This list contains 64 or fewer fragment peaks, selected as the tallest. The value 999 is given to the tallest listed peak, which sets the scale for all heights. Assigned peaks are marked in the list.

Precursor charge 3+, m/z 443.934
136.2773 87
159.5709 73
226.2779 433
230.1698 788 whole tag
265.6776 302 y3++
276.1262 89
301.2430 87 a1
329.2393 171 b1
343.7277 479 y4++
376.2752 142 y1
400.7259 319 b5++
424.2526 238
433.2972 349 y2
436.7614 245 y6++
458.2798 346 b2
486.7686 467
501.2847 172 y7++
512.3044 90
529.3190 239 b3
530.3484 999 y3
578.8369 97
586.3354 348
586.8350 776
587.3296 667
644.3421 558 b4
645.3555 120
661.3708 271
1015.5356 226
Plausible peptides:
1) [TMT6plex]-VEADRPGK[TMT6plex] (0.99)
Modified residues: a TMT 6/10/11-plex tag on the N-terminus and a TMT 6/10/11-plex tag on K8
Formula: C52[13C]8H102N14[15N]2O17
Monoisotopic mass: 1328.7818 Da
Explained intensity: 57%
Backbone bonds with an ion: 7 of 7
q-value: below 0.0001
Neutral mass: 1328.780 Da
Order not fixed by the main ion series: none

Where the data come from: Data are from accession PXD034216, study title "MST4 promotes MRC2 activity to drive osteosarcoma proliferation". Species sampled: Homo sapiens. Conditions of this sample: strain: SaOS-2; material: osteosarcoma cells; tmt mix: MST4 overexpression and empty vector control, three replicates each. Digestion: trypsin. Spectra were recorded on Orbitrap Fusion using HCD fragmentation.